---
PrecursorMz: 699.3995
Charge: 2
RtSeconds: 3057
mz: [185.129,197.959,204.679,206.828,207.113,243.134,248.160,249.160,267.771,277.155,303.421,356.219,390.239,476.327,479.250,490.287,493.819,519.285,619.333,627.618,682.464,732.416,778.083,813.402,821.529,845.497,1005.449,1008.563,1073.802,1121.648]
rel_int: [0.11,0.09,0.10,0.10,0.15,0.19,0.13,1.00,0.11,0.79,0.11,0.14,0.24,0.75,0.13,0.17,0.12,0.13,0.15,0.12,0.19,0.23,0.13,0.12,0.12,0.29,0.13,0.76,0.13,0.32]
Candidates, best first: {"LYIYLLELETK": "99%"}
Elemental formula: C68H108N12O19 | Precursor mass error: -0.7 ppm | Bonds covered: 7 of 10 | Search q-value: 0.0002 | Source protein: magnesium chelatase (CT1955, H2VFJ5) | Protein positions: 727-737 | Organism: Chlorobaculum tepidum
Annotated peaks: int(LE) at 243.134, y2 at 248.160, a2 at 249.160, b2 at 277.155, int(LLE) at 356.219, b3 at 390.239, y4 at 490.287, int(YLLE) at 519.285, y5 at 619.333, y6 at 732.416, y7 at 845.497, y8 at 1008.563, y9 at 1121.648

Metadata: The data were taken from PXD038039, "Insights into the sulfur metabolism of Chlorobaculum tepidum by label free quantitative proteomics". The sample was taken from Chlorobaculum tepidum TLS. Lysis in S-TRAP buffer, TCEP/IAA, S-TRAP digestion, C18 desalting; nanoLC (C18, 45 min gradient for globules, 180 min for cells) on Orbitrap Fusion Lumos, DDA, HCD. Experimental condition: material: extracellular sulfur globules; time: 40 hours post incubation. Digestion: trypsin. The technique used to fragment the peptides was HCD.